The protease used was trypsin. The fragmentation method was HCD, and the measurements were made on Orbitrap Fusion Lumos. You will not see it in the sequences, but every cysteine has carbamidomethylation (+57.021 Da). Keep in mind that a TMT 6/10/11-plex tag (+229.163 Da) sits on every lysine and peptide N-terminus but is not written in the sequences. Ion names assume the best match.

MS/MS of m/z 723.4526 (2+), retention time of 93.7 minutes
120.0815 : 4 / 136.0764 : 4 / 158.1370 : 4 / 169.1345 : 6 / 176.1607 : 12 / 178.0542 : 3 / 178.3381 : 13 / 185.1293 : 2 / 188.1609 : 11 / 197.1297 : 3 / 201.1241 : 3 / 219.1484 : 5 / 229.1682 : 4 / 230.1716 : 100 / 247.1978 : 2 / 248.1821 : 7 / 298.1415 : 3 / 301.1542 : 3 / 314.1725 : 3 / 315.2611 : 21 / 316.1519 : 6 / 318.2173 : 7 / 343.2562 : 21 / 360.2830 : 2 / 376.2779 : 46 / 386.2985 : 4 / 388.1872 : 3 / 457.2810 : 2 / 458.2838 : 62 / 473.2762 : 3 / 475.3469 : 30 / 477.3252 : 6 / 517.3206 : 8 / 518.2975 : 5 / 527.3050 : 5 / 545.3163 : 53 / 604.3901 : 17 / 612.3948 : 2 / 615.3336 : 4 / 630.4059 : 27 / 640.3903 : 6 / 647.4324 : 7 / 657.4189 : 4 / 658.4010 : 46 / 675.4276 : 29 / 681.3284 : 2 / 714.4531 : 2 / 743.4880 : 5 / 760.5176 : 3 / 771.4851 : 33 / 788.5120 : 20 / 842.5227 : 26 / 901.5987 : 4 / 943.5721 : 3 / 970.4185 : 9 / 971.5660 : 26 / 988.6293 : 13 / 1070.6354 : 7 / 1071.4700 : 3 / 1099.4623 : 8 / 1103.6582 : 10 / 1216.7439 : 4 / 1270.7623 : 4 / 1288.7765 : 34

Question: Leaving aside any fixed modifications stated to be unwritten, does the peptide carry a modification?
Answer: None to report.

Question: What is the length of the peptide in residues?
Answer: Number of residues: 9.

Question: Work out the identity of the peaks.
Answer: [(376.2779, "y1+ +K"), (475.3469, "y2+ +V"), (604.3901, "y3+ +E"), (675.4276, "y4+ +A"), (788.5120, "y5+ +I"), (901.5987, "y6+ +I"), (988.6293, "y7+ +S"), (1103.6582, "y8+ +D"), (343.2562, "b1+ +L"), (458.2838, "b2+ +D"), (545.3163, "b3+ +S"), (658.4010, "b4+ +I"), (771.4851, "b5+ +I"), (842.5227, "b6+ +A"), (971.5660, "b7+ +E"), (1070.6354, "b8+ +V"), (657.4189, "y4-H2O+"), (527.3050, "b3-H2O+"), (640.3903, "b4-H2O+"), (315.2611, "a1+"), (517.3206, "a3+"), (630.4059, "a4+"), (743.4880, "a5+"), (943.5721, "a7+"), (714.4531, "p-H2O++"), (185.1293, "internal-IA"), (201.1241, "internal-SI"), (298.1415, "internal-DSI-H2O"), (314.1725, "internal-IAE"), (316.1519, "internal-DSI"), (230.1716, "tag ion")]

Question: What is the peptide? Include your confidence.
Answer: LDSIIAEVK, 0.99

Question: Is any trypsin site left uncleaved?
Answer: None.

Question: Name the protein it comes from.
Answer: Keratin, type II cytoskeletal 75 (KRT75, O95678, Homo sapiens), residues 316 to 324; it is shared, with other genes numbering 19.